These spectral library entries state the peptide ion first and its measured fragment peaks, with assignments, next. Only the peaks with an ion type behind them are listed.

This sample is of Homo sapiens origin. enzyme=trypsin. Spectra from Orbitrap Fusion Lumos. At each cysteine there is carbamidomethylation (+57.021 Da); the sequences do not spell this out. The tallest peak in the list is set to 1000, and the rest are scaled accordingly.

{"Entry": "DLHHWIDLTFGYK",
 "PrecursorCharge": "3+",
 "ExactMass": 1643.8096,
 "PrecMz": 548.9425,
 "mz_array": [503.237, 159.090, 136.074, 843.413, 201.121, 147.111, 689.307, 514.261, 459.215, 615.309],
 "intensity_array": [1000, 896, 861, 820, 721, 599, 512, 510, 464, 431],
 "label": ["b4", "immonium W", "immonium Y", "y7", "a2", "y1", "b5", "y4", "b7++", "y5"]}
Estimated confidence: 99%

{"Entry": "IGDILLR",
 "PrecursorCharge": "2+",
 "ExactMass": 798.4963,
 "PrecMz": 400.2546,
 "mz_array": [86.096, 686.416, 629.398, 175.118, 514.371, 143.118, 171.112, 286.141, 158.092, 288.203],
 "intensity_array": [1000, 567, 276, 262, 170, 148, 129, 99, 80, 62],
 "label": ["immonium L/I", "y6", "y5", "y1", "y4", "a2", "b2", "b3", "y1-NH3", "y2"]}
Estimated confidence: 98%